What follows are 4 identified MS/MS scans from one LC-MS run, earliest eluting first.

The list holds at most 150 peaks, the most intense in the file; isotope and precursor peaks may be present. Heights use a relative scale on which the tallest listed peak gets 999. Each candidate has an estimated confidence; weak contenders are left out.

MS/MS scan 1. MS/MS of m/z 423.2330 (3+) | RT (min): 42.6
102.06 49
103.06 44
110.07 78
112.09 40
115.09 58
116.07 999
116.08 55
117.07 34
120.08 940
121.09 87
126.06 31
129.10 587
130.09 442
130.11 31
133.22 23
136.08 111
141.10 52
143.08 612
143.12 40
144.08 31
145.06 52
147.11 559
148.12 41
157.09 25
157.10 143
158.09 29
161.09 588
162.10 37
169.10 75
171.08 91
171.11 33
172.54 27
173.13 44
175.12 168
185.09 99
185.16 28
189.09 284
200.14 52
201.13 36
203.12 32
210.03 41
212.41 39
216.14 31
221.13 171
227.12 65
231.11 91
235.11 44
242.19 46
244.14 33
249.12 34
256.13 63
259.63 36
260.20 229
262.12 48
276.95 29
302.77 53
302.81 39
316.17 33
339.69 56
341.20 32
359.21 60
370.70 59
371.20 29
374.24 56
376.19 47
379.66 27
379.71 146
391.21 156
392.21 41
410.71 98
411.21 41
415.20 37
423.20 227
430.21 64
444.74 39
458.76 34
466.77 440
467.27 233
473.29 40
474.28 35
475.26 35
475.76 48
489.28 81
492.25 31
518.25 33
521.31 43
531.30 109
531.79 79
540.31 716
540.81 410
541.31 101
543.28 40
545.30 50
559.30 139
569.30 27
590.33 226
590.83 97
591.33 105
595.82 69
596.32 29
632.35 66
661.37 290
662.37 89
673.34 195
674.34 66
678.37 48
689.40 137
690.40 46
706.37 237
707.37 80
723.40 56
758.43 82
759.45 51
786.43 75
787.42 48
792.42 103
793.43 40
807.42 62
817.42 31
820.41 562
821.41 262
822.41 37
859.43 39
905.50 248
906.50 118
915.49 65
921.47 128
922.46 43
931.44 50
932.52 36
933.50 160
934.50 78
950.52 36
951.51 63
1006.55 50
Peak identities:
147.11,y1 +K
260.20,y2 +L
374.24,y3 +N
521.31,y4 +F
689.40,y6 +PA
466.77,y8++ +SR
540.31,y9++ +F
189.09,b2 +ST
129.10,y1-H2O
130.09,y1-NH3
242.19,y2-H2O
531.30,y9-H2O++
531.79,y9-NH3++
171.08,b2-H2O
161.09,a2
316.17,PAF internal
391.21,FSR internal
430.21,PAFN internal
112.09,R-NH3 immonium
120.08,F immonium
121.09,F immonium isotope
130.11,y1-H2O isotope
148.12,y1 isotope
162.10,a2 isotope
392.21,FSR internal isotope
467.27,y8++ isotope
540.81,y9++ isotope
541.31,y9++ 2nd isotope
690.40,y6 isotope
Best hit: STFSRPAFNLK
Chance of being right: 0.99
Calculated mass: 1266.6721 Da
Cleavages seen: 7 of 10
Observed mass: 1266.677 Da
Order not fixed by the main ion series: S1-T2, S4-R5, P6-A7

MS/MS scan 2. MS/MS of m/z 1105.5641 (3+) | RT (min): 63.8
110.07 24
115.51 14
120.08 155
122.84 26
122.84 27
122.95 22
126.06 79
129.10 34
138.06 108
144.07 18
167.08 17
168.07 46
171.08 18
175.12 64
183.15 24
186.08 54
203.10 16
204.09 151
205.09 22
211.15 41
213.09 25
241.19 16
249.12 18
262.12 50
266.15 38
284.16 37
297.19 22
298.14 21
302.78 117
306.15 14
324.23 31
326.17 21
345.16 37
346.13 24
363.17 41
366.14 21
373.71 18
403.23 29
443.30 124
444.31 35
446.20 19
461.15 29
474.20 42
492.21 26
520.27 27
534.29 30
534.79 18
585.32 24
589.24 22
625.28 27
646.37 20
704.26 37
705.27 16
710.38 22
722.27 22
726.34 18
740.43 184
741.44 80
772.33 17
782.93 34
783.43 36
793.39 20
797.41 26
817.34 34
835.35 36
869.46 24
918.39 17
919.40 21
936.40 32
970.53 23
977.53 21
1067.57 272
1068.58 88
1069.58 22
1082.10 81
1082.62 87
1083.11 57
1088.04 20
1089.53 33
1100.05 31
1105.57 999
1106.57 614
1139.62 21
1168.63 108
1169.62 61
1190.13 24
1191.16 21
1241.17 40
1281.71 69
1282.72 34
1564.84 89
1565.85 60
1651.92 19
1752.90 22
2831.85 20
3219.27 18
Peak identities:
443.30,y4
740.43,y7 +PAE
869.46,y8 +E
970.53,y9 +T
1067.57,y10 +P
534.29,y10++
1168.63,y11 +T
1281.71,y12 +I
1564.84,y15 +PSV
782.93,y15++
1651.92,y16 +S
1082.10,y21++
1139.62,y22++ +D
1190.13,y23++ +T
262.12,b3 +GGF
363.17,b4 +T
492.21,b5 +E
722.27,b7 +DD
835.35,b8 +L
936.40,b9 +T
129.10,y1-H2O
345.16,b4-H2O
474.20,b5-H2O
589.24,b6-H2O
704.26,b7-H2O
817.34,b8-H2O
918.39,b9-H2O
183.15,PL-CO internal
203.10,TT internal
211.15,PL internal
213.09,DP internal
249.12,FT internal
266.15,PSV-H2O internal
284.16,PSV internal
297.19,PAK internal
298.14,EPA internal
324.23,PLL internal
326.17,DPL internal
346.13,TED internal
461.15,TEDD internal
120.08,F immonium
444.31,y4 isotope
534.79,y10++ isotope
741.44,y7 isotope
783.43,y15++ isotope
1068.58,y10 isotope
1069.58,y10 2nd isotope
1565.85,y15 isotope
Best hit: GGFTEDDLTTDPLLSTSPSVITPTEPAEPAKK
Chance of being right: 0.99
Calculated mass: 3313.6453 Da
Cleavages seen: 17 of 31
Observed mass: 3313.670 Da
Order not fixed by the main ion series: G1-F3, P12-T16, P18-V20, P26-E28, P29-K32

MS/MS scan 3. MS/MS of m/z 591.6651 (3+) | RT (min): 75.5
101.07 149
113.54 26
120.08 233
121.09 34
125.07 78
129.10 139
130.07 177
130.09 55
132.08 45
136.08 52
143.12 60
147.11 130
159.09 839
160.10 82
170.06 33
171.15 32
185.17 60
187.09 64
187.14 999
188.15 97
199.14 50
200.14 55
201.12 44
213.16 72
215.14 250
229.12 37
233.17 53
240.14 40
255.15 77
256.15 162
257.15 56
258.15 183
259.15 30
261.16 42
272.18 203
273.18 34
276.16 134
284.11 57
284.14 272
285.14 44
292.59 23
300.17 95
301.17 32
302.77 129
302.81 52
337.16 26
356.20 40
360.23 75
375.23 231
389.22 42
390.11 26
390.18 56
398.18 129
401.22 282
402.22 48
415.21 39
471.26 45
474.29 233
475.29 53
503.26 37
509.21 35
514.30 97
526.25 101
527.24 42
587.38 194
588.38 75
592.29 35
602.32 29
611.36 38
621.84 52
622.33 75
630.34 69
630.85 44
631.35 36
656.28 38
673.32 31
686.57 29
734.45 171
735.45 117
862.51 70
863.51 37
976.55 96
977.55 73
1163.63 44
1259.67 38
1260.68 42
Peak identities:
147.11,y1 +K
276.16,y2 +E
375.23,y3 +V
474.29,y4 +V
587.38,y5 +I
734.45,y6 +F
862.51,y7 +Q
976.55,y8 +N
1259.67,y10 +PW
630.34,y10++
215.14,b2 +TL
401.22,b3 +W
514.30,b4 +L
611.36,b5 +P
129.10,y1-H2O
130.09,y1-NH3
258.15,y2-H2O
130.07,y2-NH3++
621.84,y10-NH3++
187.14,a2
171.15,VV-CO internal
185.17,IV-CO internal
199.14,VV internal
201.12,VE-CO internal
213.16,IV internal
229.12,VE internal
233.17,FI-CO internal
256.15,PW-CO internal
261.16,FI internal
272.18,LW-CO internal
284.14,PW internal
300.17,LW internal
360.23,FIV internal
389.22,QFI internal
390.18,NQF internal
398.18,PWN internal
503.26,NQFI internal
101.07,Q immonium
120.08,F immonium
159.09,W immonium
121.09,F immonium isotope
160.10,W immonium isotope
188.15,a2 isotope
257.15,PW-CO internal isotope
259.15,y2-H2O isotope
273.18,LW-CO internal isotope
285.14,PW internal isotope
402.22,b3 isotope
475.29,y4 isotope
588.38,y5 isotope
622.33,y10-NH3++ isotope
735.45,y6 isotope
863.51,y7 isotope
977.55,y8 isotope
1260.68,y10 isotope
Best hit: TLWLPWNQFIVVEK
Chance of being right: 0.99
Calculated mass: 1771.9661 Da
Cleavages seen: 12 of 13
Observed mass: 1771.973 Da
Order not fixed by the main ion series: T1-L2

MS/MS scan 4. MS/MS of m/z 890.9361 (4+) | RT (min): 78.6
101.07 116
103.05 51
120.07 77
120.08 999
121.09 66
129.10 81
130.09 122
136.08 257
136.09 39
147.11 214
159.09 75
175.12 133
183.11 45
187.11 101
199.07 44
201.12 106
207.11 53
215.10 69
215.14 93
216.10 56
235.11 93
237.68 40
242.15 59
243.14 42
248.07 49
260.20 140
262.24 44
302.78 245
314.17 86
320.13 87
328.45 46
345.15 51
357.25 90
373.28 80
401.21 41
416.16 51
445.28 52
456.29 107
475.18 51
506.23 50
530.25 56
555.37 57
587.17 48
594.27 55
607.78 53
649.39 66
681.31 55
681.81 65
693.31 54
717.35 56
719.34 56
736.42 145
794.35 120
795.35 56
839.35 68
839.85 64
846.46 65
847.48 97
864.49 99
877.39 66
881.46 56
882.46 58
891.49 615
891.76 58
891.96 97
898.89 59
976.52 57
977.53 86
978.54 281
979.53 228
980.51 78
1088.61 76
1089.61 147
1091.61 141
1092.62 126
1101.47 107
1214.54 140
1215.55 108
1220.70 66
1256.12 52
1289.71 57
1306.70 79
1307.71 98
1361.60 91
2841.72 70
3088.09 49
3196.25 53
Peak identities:
147.11,y1 +K
260.20,y2 +I
373.28,y3 +I
649.39,y5 +FE
736.42,y6 +S
864.49,y7 +Q
978.54,y8 +N
1091.61,y9 +L
1306.70,y11 +SQ
320.13,b3 +DGF
1101.47,b10
1214.54,b11 +L
607.78,b11++
1361.60,b12 +F
681.31,b12++
129.10,y1-H2O
130.09,y1-NH3
846.46,y7-H2O
839.35,b15-H2O++
187.11,SV internal
207.11,FS-CO internal
215.10,VD internal
215.14,EI-CO internal
216.10,SQ internal
235.11,FS internal
242.15,QL internal
243.14,EI internal
248.07,SC(+57.02) internal
314.17,VVD internal
401.21,SVVD internal
101.07,Q immonium
120.08,F immonium
121.09,F immonium isotope
681.81,b12++ isotope
839.85,b15-H2O++ isotope
979.53,y8 isotope
1092.62,y9 isotope
1215.55,b11 isotope
1307.71,y11 isotope
Best hit: DGFQQTSEHALFSC(+57.02)SVVDVFSQLNQSFEIIK
Chance of being right: 0.90
Calculated mass: 3559.6929 Da
Cleavages seen: 13 of 30
Observed mass: 3559.715 Da
Order not fixed by the main ion series: D1-F3, Q4-A10, S13-F20, S21-Q22, F27-E28

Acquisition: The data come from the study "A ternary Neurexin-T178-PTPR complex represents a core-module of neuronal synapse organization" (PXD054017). The study's record names Mus musculus and Rattus norvegicus. Protease for the digest: trypsin. Precursor fragmentation: HCD.